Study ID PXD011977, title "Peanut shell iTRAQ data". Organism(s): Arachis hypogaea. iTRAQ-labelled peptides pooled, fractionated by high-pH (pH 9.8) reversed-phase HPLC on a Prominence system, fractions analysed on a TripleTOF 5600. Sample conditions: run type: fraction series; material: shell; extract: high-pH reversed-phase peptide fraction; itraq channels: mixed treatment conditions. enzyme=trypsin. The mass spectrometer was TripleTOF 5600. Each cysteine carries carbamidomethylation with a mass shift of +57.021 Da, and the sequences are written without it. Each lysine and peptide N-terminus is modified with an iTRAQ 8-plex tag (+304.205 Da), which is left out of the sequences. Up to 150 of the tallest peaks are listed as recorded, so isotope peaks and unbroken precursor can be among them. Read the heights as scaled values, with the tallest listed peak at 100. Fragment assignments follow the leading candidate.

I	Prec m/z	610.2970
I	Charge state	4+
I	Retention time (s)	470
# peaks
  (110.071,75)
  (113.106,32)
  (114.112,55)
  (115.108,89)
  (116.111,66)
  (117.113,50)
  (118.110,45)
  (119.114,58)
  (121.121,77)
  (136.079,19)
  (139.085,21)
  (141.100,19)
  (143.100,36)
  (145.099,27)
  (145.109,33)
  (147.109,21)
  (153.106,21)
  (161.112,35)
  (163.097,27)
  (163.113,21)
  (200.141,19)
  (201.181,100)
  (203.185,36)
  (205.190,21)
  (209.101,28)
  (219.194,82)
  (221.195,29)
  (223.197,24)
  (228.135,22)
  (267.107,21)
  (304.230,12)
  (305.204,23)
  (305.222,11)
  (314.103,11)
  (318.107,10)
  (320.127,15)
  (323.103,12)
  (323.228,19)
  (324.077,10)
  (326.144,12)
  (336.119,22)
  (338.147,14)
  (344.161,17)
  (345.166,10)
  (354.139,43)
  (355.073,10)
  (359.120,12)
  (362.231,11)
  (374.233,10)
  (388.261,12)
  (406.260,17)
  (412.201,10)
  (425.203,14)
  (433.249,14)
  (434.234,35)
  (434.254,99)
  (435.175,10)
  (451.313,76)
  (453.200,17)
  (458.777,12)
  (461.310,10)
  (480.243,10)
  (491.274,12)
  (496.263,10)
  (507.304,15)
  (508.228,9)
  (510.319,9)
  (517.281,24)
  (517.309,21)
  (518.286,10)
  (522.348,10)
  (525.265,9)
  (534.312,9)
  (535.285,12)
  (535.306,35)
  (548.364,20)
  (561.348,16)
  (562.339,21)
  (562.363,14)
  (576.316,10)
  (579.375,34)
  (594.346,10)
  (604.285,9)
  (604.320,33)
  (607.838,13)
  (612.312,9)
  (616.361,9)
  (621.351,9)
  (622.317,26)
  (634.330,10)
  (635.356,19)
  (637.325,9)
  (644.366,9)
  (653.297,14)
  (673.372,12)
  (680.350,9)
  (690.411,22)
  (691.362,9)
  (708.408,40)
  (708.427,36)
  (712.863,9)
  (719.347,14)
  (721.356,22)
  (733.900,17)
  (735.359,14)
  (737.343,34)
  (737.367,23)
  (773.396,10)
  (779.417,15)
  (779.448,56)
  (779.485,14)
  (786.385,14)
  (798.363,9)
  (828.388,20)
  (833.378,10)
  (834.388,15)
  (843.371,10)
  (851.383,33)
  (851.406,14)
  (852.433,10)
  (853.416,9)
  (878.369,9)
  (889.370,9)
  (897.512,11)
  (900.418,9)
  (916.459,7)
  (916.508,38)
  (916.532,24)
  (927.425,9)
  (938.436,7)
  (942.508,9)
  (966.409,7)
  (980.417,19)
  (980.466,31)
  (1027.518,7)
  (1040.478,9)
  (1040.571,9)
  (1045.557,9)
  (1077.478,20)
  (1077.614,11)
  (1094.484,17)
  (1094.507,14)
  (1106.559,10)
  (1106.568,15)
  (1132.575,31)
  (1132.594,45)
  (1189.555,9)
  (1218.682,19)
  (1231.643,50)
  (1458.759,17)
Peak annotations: 451.313: y1, 579.375: y2, 708.427: y3, 779.448: y4, 916.508: y5, 458.777: y5(2+), 1045.557: y6, 1132.594: y7, 1231.643: y8, 1458.759: y10, 434.254: b1, 535.306: b2, 622.317: b3, 737.367: b4, 851.406: b5, 980.466: b6, 1094.484: b7, 562.339: y2-NH3, 690.411: y3-H2O, 1027.518: y6-H2O, 607.838: y8-NH3(2+), 721.356: y10-NH3(2+), 900.418: y13-NH3(2+), 517.281: b2-H2O, 604.320: b3-H2O, 719.347: b4-H2O, 833.378: b5-H2O, 834.388: b5-NH3, 1077.478: b7-NH3, 1189.555: b8-H2O, 406.260: a1, 507.304: a2, 594.346: a3, 338.147: EHA internal, 354.139: SEH internal, 359.120: N[Deamidated]NE internal, 110.071: imm(H), 113.106: reporter ion, 114.112: reporter ion, 115.108: reporter ion, 116.111: reporter ion, 117.113: reporter ion, 118.110: reporter ion, 119.114: reporter ion, 121.121: reporter ion, 518.286: b2-H2O 13C
Call: ETSN[Deamidated]NENLVSEHAEQK
Reliability: very likely, 90%
Alternatives: ETSNN[Deamidated]ENLVSEHAEQK (long shot, 10%)
The site of the modification is ambiguous.
Modified residues: deamidation on N4 | Chemical formula: C87[13C]14H164N28[15N]2O39 | Error: -24.3 ppm | Intensity explained: 46% | Backbone bonds with an ion: 15 of 15 | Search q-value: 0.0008